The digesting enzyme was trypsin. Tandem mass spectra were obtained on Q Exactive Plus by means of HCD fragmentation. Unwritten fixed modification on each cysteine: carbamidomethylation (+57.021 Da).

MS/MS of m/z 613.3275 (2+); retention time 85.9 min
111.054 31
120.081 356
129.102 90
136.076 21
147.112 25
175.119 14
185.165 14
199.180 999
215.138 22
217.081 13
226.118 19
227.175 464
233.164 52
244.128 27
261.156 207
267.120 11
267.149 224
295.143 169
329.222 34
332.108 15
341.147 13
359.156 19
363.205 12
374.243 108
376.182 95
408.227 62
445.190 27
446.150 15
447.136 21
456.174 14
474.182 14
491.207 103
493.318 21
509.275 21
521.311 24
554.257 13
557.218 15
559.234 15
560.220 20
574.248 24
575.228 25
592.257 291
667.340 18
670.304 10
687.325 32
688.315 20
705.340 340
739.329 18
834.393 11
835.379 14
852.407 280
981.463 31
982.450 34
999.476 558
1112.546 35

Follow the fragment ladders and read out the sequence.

Precursor record: m/z 613.3275 | charge 2+ | neutral mass 1224.640 Da.

y series (read from the C-terminus; start 19.018, water plus a proton):
y1 147.112: +128.094 = K
y2 261.156: +114.044 = N
y3 376.182: +115.026 = D
y4 491.207: +115.025 = D
y5 592.257: +101.050 = T
y6 705.340: +113.083 = L/I
y7 852.407: +147.067 = F
y8 999.476: +147.069 = F
End of the y ladder to MH+: 226.17 = maybe L/I + L/I

Series: b; read from: N-terminus; start: a proton (1.007):
b2 227.175: +226.168 = maybe L/I + L/I
b3 374.243: +147.068 = F
b4 521.311: +147.068 = F

Combined: <gap 226.168>FFLTDDNK. These steps give only the mass of each gap. Read L as L or I.

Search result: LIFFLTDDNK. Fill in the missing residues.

226.168 = LI (calculated 226.168)
Its calculated mass is 1224.639 Da, and the precursor gives 1224.640.

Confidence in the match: very high
Fragment annotation: 199.180 -> a2, 999.476 -> y8, 227.175 -> b2, 120.081 -> imm F, 705.340 -> y6, 592.257 -> y5, 852.407 -> y7, 267.149 -> int FF-CO, 261.156 -> y2, 295.143 -> int FF, 374.243 -> b3, 491.207 -> y4, 376.182 -> y3, 129.102 -> y1-H2O, 408.227 -> int IFF, 982.450 -> y8-NH3, 687.325 -> y6-H2O, 981.463 -> y8-H2O, 445.190 -> int LTDD, 244.128 -> y2-NH3, 575.228 -> y5-NH3, 147.112 -> y1, 574.248 -> y5-H2O, 521.311 -> b4, 215.138 -> int LT, 509.275 -> int FFLT, 493.318 -> a4, 688.315 -> y6-NH3, 359.156 -> y3-NH3, 446.150 -> int TDDN, 332.108 -> int TDD, 474.182 -> y4-NH3, 835.379 -> y7-NH3, 217.081 -> int TD, 834.393 -> y7-H2O